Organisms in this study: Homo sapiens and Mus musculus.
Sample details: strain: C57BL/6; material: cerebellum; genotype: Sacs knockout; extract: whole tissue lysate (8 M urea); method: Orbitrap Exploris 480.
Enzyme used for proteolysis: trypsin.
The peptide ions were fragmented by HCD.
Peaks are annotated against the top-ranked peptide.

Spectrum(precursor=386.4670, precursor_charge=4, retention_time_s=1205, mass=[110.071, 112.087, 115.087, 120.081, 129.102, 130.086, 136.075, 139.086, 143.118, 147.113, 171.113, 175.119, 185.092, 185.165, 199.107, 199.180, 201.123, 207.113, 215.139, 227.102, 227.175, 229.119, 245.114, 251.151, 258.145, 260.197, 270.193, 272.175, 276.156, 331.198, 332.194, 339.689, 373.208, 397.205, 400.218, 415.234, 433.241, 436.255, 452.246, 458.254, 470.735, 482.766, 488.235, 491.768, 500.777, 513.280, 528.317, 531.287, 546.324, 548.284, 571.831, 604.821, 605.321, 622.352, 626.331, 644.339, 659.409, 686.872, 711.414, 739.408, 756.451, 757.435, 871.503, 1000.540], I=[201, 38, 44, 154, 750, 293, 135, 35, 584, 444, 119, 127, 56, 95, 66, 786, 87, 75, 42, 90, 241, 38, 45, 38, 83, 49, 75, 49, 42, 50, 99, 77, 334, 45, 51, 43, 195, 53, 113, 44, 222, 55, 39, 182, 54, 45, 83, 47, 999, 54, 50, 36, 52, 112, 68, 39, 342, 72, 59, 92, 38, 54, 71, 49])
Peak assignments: 147.113 y1, 276.156 y2, 373.208 y3, 488.235 y4, 571.831 y10^2+, 622.352 y11^2+, 415.234 y11^3+, 686.872 y12^2+, 458.254 y12^3+, 171.113 b2, 528.317 b10^2+, 129.102 y1-H2O, 130.086 y1-NH3, 258.145 y2-H2O, 711.414 y6-H2O, 739.408 b7-H2O, 143.118 a2, 112.087 R-NH3 immonium
ID: AVETIRSGLKDPEK [0.99]
Modifications: none | Theoretical neutral mass: 1541.8413 Da | Share of listed intensity explained: 37% | Backbone bonds with an ion: 7 of 13 | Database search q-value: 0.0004 | Protein: D-beta-hydroxybutyrate dehydrogenase, mitochondrial (Bdh1, Q80XN0) | Protein's organism: Mus musculus | Precursor neutral mass: 1541.839 Da | Residues the ladder does not order: A1-V2, I5-K10